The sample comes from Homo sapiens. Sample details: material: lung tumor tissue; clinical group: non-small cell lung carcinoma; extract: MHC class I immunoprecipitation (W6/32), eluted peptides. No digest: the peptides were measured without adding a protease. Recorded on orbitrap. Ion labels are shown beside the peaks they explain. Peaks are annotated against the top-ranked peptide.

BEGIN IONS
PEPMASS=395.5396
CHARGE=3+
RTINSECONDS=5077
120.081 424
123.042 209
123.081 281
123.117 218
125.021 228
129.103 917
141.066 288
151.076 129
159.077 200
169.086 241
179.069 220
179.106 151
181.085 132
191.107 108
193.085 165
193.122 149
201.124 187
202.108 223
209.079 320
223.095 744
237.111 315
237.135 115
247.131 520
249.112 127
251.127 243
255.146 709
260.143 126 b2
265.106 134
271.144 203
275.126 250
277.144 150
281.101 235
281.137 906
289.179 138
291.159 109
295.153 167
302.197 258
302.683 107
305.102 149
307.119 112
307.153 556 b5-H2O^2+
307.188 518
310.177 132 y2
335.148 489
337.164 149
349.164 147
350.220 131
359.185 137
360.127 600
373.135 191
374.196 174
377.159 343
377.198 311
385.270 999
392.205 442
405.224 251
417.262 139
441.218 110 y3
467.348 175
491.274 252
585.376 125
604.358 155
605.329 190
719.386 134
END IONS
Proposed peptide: KMLEEIMKY
Assignment confidence: probable
Alternative assignments: none in contention
Formula: C53H89N11O15S2
Calculated monoisotopic mass: 1183.5981 Da
Explained intensity: 5%
Bond coverage: 3 of 8
From protein: Fibrinogen gamma chain (FGG, P02679)
Measured neutral mass: 1183.597 Da